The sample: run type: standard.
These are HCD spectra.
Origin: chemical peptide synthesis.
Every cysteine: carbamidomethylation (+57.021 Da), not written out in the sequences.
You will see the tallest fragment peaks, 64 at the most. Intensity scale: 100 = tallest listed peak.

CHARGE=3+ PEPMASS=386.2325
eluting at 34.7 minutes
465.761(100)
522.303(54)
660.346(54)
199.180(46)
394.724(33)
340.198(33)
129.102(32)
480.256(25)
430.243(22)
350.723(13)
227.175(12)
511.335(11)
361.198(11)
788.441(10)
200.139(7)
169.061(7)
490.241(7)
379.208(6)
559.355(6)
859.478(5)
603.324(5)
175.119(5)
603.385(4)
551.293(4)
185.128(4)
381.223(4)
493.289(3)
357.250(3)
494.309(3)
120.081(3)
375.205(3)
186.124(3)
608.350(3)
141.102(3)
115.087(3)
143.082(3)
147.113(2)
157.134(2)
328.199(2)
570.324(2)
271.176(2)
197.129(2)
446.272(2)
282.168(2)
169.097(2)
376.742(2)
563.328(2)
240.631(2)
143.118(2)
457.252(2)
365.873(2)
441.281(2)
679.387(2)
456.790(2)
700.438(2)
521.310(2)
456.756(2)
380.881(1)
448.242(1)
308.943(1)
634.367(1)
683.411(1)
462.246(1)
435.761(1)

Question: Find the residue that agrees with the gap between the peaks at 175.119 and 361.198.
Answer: A gap of 186.079 fits tryptophan (W), residue mass 186.079.

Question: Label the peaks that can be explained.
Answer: {"175.119": "y1", "361.198": "y2", "490.241": "y3", "603.324": "y4", "660.346": "y5", "788.441": "y6", "394.724": "y6 2+", "859.478": "y7", "430.243": "y7 2+", "465.761": "y8 2+", "522.303": "y9 2+", "227.175": "b2", "456.756": "y8-H2O 2+", "457.252": "y8-NH3 2+", "199.180": "a2", "115.087": "AA-CO internal", "143.082": "AA internal", "157.134": "LA-CO internal", "185.128": "LA internal", "186.124": "KG internal", "200.139": "AK internal", "271.176": "AAK internal", "328.199": "AAKG internal"}

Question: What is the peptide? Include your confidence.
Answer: LLAAKGLEWR [99%]